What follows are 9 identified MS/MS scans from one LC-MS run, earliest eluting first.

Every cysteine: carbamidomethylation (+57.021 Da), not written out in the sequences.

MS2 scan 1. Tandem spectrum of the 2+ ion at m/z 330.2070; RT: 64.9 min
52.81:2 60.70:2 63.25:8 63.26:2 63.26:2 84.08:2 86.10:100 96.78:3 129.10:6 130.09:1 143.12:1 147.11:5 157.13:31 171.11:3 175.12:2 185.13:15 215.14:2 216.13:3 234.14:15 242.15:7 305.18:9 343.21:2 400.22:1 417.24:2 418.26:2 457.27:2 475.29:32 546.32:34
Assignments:
147.11,y1+ +K
234.14,y2+ +S
305.18,y3+ +A
418.26,y4+ +L
475.29,y5+ +G
546.32,y6+ +A
185.13,b2+ +LA
242.15,b3+ +G
129.10,y1-H2O+
130.09,y1-NH3+
216.13,y2-H2O+
457.27,y5-H2O+
157.13,a2+
143.12,internal GL-CO
171.11,internal GL
84.08,imm(K-NH3)
86.10,imm(L/I)
Ranking:
1. LAGLASK (prob. 0.99)

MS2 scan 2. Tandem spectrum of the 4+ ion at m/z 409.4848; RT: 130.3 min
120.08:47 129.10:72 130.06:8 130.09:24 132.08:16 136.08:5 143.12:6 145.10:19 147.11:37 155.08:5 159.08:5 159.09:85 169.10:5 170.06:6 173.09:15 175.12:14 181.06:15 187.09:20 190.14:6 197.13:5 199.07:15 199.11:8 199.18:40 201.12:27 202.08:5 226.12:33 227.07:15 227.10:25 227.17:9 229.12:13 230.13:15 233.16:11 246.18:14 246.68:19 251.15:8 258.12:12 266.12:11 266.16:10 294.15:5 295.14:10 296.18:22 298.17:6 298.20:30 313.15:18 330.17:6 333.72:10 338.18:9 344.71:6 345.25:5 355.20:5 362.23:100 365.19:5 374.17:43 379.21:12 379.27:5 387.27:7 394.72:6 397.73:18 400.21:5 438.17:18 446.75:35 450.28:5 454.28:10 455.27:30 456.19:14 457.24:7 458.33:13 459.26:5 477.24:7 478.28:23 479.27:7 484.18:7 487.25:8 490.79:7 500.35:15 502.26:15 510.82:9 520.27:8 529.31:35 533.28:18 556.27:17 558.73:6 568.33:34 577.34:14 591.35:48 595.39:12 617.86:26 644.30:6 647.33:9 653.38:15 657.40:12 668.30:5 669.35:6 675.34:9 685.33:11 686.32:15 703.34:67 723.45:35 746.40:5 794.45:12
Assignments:
175.12,y1+ +R
529.31,y5+
657.40,y6+ +K
794.45,y7+ +H
397.73,y7++
454.28,y8++ +L
510.82,y9++ +L
568.33,y10++ +D
617.86,y11++ +V
653.38,y12++ +A
229.12,b2+ +VE
330.17,b3+ +T
201.12,a2+
Ranking:
1. VETAVDLLHKPSGIR (prob. 0.90)
Probably mixed in: EDAWGAHLVVK, charge 3, m/z 408.88; its peaks: y1+ 147.11, y2+ 246.18, y3+ 345.25, y4+ 458.33, y5+ 595.39, y7+ 723.45

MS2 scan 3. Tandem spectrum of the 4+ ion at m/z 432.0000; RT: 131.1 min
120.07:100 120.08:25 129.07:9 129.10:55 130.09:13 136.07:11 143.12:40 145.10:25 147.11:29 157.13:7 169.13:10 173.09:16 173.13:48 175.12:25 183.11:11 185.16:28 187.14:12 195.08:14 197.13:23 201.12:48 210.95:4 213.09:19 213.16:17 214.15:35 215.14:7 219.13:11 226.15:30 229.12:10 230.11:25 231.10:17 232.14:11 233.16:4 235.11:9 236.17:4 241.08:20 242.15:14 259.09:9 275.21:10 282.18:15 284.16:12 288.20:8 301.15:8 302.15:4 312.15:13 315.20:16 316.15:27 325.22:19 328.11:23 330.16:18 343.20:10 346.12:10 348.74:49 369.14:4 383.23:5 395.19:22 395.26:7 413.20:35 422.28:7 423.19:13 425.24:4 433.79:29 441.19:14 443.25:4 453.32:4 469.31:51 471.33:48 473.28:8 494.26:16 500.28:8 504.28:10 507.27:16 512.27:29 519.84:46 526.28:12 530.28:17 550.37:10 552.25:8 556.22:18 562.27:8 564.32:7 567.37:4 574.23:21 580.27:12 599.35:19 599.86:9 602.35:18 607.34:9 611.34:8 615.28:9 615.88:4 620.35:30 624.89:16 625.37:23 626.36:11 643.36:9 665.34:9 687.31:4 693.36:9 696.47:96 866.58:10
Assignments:
147.11,y1+ +K
275.21,y2+ +K
471.33,y4+ +PV
236.17,y4++
696.47,y6+ +PK
348.74,y6++
866.58,y8+ +GI
433.79,y8++
469.31,y9++ +A
519.84,y10++ +T
259.09,b2+ +EE
346.12,b3+ +S
574.23,b5+ +ID
687.31,b6+ +L
129.10,y1-H2O+
130.09,y1-NH3+
453.32,y4-H2O+
567.37,y11-H2O++
624.89,y12-H2O++
241.08,b2-H2O+
328.11,b3-H2O+
441.19,b4-H2O+
556.22,b5-H2O+
231.10,a2+
230.11,internal TAG
242.15,internal AGI
312.15,internal ESI-H2O
316.15,internal SID
325.22,internal KPV
330.16,internal ESI
343.20,internal LTAG
422.28,internal PKPV
443.25,internal IDLT
550.37,internal PKPVK
Ranking:
1. EESIDLTAGIPKPVKK (prob. 0.99)

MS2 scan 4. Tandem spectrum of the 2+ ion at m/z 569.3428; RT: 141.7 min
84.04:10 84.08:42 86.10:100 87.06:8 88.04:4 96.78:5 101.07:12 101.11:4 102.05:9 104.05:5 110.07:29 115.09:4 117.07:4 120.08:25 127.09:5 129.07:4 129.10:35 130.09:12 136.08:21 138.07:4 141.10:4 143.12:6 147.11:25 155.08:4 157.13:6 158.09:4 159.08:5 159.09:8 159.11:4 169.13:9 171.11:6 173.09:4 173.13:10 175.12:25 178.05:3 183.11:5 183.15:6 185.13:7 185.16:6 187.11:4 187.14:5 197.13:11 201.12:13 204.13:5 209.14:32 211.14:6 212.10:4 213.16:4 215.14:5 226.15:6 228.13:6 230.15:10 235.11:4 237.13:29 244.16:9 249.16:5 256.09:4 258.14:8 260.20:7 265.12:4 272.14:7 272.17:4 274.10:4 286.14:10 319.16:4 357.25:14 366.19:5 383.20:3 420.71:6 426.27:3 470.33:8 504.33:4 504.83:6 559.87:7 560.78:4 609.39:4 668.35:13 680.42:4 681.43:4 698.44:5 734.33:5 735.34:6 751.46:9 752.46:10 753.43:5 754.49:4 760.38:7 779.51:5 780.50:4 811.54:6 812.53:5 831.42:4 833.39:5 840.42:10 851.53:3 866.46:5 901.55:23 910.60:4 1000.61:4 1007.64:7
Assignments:
147.11,y1+ +K
260.20,y2+ +I
470.33,y4+ +PL
901.55,y8+
1000.61,y9+ +V
237.13,b2+ +HV
668.35,b6+
383.20,b7++ +P
129.10,y1-H2O+
130.09,y1-NH3+
366.19,b3-H2O+
209.14,a2+
84.08,imm(K-NH3)
86.10,imm(L/I)
87.06,imm(N)
101.11,imm(K)
110.07,imm(H)
120.08,imm(F)
Ranking:
1. HVFLGNPLIK (prob. 0.99)
Probably mixed in: KPVLVEIPLK, charge 2, m/z 568.38; its peaks: b2+ 226.15, y3+ 357.25, y6+ 698.44, y8+ 910.60, y9+ 1007.64

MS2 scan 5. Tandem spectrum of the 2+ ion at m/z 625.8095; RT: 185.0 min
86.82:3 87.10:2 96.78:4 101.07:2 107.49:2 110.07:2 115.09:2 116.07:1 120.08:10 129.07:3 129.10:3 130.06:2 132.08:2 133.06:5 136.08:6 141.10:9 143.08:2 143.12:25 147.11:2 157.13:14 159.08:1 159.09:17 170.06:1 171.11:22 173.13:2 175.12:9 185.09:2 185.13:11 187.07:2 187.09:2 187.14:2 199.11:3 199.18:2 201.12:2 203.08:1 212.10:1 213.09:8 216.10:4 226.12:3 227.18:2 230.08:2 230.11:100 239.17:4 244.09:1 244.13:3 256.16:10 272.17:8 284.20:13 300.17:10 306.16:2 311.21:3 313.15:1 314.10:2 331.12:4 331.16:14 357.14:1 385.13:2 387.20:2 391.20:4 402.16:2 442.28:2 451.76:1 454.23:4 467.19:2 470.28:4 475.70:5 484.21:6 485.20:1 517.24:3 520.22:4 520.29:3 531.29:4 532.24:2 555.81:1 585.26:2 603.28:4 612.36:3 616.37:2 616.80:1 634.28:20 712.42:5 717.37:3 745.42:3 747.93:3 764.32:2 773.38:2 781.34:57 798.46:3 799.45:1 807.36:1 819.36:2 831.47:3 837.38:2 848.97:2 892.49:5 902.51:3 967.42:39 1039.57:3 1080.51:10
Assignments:
175.12,y1+ +R
391.20,y3+ +SE
634.28,y5+ +NE
781.34,y6+ +F
967.42,y7+ +W
484.21,y7++
1080.51,y8+ +L
171.11,b2+ +GI
284.20,b3+ +L
470.28,b4+ +W
764.32,y6-NH3+
475.70,y7-NH3++
532.24,y8-NH3++
143.12,a2+
442.28,a4+
199.18,internal IL-CO
216.10,internal NE-CO
227.18,internal IL
244.09,internal NE
272.17,internal LW-CO
300.17,internal LW
331.12,internal NES
120.08,imm(F)
159.09,imm(W)
Ranking:
1. GILWFNESER (prob. 0.99)

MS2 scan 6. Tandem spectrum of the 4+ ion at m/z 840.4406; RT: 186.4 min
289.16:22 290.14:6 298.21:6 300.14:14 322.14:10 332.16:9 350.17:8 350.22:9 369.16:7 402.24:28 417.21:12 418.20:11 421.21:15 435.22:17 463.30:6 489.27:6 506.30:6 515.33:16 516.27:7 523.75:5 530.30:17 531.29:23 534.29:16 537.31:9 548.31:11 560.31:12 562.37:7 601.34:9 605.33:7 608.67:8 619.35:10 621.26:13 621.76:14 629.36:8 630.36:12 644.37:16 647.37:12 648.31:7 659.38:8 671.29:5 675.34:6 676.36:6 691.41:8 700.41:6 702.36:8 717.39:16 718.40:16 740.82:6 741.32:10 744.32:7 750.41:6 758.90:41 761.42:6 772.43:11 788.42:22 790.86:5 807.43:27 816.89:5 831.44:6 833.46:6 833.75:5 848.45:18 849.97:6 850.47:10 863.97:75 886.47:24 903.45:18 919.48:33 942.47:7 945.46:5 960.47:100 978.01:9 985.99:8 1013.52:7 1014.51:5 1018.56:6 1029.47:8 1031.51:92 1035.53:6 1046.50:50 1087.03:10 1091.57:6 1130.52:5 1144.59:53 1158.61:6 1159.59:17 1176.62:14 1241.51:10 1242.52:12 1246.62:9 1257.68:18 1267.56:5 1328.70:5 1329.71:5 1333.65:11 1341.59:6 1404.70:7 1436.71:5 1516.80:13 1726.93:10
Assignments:
289.16,y2+ +NR
402.24,y3+ +I
515.33,y4+ +I
644.37,y5+ +E
772.43,y6+ +Q
886.47,y7+ +N
1046.50,y8+ +C
523.75,y8++
1159.59,y9+ +L
1246.62,y10+ +S
1333.65,y11+ +S
1404.70,y12+ +A
816.89,y14++ +PM
350.22,b3+ +VLH
463.30,b4+ +L
562.37,b5+ +V
691.41,b6+ +E
702.36,b12++
1516.80,b13+ +L
758.90,b13++
807.43,b14++ +P
1726.93,b15+ +L
863.97,b15++
608.67,b16+++ +P
978.01,b17++ +M
1013.52,b18++ +A
435.22,y7-NH3++
1029.47,y8-NH3+
1091.57,b20-H2O++
300.14,internal PMA
Ranking:
1. VLHLVEKPEQDDLPLPMASSLCNQEIINR (prob. 0.90)

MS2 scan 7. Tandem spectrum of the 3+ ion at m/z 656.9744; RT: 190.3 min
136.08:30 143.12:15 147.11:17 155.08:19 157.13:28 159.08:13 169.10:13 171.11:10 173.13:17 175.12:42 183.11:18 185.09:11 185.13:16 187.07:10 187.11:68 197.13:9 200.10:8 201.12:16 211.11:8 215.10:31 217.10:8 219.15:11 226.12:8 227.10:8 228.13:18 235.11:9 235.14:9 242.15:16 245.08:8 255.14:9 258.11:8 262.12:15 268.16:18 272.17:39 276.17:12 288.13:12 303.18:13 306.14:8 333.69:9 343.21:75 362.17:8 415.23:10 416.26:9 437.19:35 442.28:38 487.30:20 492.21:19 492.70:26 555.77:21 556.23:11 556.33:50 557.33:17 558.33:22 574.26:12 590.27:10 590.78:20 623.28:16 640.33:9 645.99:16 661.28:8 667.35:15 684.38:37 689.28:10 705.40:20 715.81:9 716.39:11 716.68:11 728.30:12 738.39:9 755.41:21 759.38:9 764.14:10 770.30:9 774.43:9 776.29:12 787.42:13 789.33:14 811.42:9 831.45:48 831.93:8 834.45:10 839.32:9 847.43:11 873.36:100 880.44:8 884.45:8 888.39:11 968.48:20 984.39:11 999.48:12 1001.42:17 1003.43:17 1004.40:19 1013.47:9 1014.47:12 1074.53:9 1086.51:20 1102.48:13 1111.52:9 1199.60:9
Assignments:
175.12,y1+ +R
272.17,y2+ +P
343.21,y3+ +A
442.28,y4+ +V
684.38,y6+ +QN
755.41,y7+ +A
999.48,y9+ +DE
1086.51,y10+ +S
1199.60,y11+ +L
215.10,b2+ +DV
362.17,b3+ +F
623.28,b5+ +NF
255.14,y2-NH3+
667.35,y6-NH3+
738.39,y7-NH3+
187.11,a2+
268.16,internal VAP
Ranking:
1. DVFNFM[+15.9949]LSDEAQNVAPR (prob. 0.99)

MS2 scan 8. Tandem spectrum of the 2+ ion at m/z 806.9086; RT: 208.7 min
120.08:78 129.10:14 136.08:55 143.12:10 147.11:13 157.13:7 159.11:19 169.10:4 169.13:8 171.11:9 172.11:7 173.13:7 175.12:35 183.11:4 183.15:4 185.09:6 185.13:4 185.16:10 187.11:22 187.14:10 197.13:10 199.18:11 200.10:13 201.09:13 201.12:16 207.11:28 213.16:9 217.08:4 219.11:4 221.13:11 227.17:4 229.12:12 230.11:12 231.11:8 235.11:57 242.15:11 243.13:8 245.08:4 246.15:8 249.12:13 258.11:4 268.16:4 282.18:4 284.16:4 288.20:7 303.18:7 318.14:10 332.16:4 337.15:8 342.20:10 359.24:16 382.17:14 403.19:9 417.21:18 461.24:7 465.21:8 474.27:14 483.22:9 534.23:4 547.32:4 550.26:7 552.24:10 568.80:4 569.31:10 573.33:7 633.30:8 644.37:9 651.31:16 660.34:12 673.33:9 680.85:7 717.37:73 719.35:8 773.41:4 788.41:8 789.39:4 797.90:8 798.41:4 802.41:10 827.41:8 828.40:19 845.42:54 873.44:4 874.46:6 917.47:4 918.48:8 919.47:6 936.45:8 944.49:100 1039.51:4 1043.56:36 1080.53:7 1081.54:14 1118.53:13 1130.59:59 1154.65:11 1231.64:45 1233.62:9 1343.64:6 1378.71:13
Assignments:
175.12,y1+ +R
246.15,y2+ +A
359.24,y3+ +L
474.27,y4+ +D
660.34,y5+ +W
717.37,y6+ +G
845.42,y7+ +Q
944.49,y8+ +V
1043.56,y9+ +V
1130.59,y10+ +S
1231.64,y11+ +T
1378.71,y12+ +F
235.11,b2+ +YA
382.17,b3+ +F
483.22,b4+ +T
827.41,y7-H2O+
828.40,y7-NH3+
680.85,y12-H2O++
465.21,b4-H2O+
552.24,b5-H2O+
651.31,b6-H2O+
936.45,b9-NH3+
207.11,a2+
797.90,parent-H2O++
157.13,internal LA-CO
159.11,internal SV-CO
169.10,internal SV-H2O
185.13,internal LA
187.11,internal SV
201.12,internal DL-CO
219.11,internal AF
221.13,internal FT-CO
229.12,internal DL
231.11,internal FT-H2O
249.12,internal FT
120.08,imm(F)
136.08,imm(Y)
Ranking:
1. YAFTSVVQGWDLAR (prob. 0.99)

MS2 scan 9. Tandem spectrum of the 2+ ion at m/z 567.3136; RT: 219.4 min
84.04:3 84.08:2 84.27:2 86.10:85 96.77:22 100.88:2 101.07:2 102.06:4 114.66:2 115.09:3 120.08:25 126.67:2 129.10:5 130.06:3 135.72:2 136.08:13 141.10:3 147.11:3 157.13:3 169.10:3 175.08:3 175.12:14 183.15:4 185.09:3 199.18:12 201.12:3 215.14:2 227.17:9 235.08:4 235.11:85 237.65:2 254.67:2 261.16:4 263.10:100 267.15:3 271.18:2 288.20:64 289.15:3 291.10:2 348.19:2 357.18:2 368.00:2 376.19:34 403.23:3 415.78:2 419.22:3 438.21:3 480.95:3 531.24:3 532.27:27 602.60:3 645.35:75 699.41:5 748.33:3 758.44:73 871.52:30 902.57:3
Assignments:
175.12,y1+ +R
288.20,y2+ +I
403.23,y3+ +D
532.27,y4+ +E
645.35,y5+ +L
758.44,y6+ +L
871.52,y7+ +L
263.10,b2+ +DF
376.19,b3+ +L
271.18,y2-NH3+
235.11,a2+
348.19,a3+
199.18,internal LL-CO
227.17,internal LL
261.16,internal FL
84.04,imm(E-H2O)
86.10,imm(L/I)
102.06,imm(E)
120.08,imm(F)
Ranking:
1. DFLLLEDIR (prob. 0.99)

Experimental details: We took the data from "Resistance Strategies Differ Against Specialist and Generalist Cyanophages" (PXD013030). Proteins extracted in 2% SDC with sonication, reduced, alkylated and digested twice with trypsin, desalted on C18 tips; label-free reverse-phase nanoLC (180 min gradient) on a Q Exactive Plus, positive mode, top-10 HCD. The sample: organism: Synechococcus; treatment: cyanophage infection. The digestion used trypsin. Spectra were acquired by HCD fragmentation.